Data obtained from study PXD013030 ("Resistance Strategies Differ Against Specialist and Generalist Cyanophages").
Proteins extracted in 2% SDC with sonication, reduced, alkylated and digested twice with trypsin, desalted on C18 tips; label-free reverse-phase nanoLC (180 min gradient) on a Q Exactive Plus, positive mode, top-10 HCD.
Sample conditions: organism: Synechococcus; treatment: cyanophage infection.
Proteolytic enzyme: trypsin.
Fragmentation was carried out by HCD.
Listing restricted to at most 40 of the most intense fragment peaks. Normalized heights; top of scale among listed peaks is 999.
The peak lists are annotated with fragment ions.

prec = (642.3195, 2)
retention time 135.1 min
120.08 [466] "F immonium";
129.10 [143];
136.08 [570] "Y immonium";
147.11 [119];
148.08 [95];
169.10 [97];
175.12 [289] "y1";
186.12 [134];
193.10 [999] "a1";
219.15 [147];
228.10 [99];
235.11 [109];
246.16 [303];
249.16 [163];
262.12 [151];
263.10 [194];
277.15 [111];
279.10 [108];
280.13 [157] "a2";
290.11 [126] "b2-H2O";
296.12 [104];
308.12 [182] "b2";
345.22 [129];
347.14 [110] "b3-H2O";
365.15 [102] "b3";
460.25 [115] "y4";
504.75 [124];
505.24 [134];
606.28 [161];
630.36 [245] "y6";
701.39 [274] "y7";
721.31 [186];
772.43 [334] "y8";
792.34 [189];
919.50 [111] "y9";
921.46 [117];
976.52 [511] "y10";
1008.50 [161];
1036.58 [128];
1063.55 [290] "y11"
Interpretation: [Carbamidomethyl]-YSGFAAGLGVER (likely)